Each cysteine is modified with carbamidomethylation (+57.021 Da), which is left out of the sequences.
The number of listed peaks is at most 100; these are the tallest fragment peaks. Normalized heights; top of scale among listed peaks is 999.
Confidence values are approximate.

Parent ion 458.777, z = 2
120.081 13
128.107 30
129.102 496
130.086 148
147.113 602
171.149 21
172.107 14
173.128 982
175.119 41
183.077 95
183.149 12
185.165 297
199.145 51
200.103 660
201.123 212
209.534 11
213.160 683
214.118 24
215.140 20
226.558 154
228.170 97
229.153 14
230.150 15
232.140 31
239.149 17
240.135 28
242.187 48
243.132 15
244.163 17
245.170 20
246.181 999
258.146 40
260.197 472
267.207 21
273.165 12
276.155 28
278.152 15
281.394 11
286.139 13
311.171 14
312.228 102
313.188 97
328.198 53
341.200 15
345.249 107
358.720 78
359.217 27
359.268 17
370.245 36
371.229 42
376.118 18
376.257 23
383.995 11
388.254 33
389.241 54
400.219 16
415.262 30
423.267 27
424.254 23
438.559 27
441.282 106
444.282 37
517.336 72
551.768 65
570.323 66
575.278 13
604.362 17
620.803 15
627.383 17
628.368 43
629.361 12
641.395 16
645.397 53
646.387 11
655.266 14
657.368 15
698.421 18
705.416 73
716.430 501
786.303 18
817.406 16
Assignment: KPSKSEIK (strong)
Calculated mass: 915.5389 Da
Bond coverage: 5 of 7
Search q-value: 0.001
Species: Fervidobacterium pennivorans
Order not shown by the fragments: K1-S3
Matched peaks: 129.102 [y1-H2O]; 130.086 [y1-NH3]; 147.113 [y1]; 242.187 [y2-H2O]; 260.197 [y2]; 313.188 [b3]; 371.229 [y3-H2O]; 389.241 [y3]; 423.267 [b4-H2O]; 424.254 [b4-NH3]; 441.282 [b4]; 604.362 [y5]; 629.361 [a6]; 657.368 [b6]

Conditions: Sampled organism(s): Fervidobacterium pennivorans DSM 9078. Protease for the digest: trypsin. What were the spectra measured on? Orbitrap Exploris 480.